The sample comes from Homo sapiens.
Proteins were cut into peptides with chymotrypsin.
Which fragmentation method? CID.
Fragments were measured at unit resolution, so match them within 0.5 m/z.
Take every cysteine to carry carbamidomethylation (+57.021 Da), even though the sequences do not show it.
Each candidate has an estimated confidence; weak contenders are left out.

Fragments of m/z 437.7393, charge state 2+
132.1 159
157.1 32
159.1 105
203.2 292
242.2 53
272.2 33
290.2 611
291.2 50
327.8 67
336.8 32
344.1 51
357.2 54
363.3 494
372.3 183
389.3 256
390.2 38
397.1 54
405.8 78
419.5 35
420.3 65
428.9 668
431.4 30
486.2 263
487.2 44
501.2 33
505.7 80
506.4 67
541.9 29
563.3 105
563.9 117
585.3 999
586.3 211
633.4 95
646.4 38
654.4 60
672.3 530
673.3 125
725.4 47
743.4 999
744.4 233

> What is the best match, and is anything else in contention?
LQPM(+15.99)VSAL
Reliability: highly likely

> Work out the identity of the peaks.
b5 = 585.3; b7 = 743.4; precursor-18^2 = 428.9; y3 = 290.2; b6 = 672.3; y2 = 203.2; b4 = 486.2; y4 = 389.3; b5 isotope = 586.3; y1 = 132.1; b6 isotope = 673.3; y6 = 633.4; b6-18 = 654.4; b2 = 242.2; b7-18 = 725.4; b4 isotope = 487.2; y4 isotope = 390.2; y3-18 = 272.2

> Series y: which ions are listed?
y1, y2, y3, y4 and y6.

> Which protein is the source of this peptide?
Uromodulin (UMOD, P07911), residues 439 to 446.

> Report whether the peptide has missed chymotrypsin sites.
Missed cleavage count: 1; located after L1.

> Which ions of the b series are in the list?
b2, b4, b5, b6 and b7.